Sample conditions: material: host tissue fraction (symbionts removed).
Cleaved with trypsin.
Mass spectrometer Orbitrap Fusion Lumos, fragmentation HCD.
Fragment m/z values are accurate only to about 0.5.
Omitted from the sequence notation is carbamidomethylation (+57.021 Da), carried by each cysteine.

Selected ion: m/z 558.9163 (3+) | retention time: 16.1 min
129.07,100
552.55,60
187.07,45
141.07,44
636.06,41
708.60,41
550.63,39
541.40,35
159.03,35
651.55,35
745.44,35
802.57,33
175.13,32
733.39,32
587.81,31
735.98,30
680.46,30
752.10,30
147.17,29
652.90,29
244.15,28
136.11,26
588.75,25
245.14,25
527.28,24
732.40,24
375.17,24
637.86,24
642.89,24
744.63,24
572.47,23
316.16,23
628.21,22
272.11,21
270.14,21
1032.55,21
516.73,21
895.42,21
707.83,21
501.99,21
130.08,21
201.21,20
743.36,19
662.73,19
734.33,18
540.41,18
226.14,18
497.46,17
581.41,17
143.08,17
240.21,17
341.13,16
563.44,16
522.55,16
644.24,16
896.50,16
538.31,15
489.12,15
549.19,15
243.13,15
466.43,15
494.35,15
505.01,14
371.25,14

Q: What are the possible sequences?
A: ADEAQQHYDEINNK (confidence 99%)

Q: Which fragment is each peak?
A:
129.07,y1-H2O
136.11,Imm-Y
147.17,y1
159.03,a2
187.07,b2
243.13,y2-H2O
244.15,y2-NH3
316.16,b3
375.17,y3
516.73,y8++
680.46,y11++
707.83,b12++
732.40,y6
802.57,y13++
895.42,y7
1032.55,y8

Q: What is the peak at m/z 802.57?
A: mz=802.57; ion=y13++; description=the last 13 residues (DEAQQHYDEINNK), charge 2+

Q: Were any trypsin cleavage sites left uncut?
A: None were missed.

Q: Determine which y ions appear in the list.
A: y1, y3, y6, y7, y8, y11 and y13.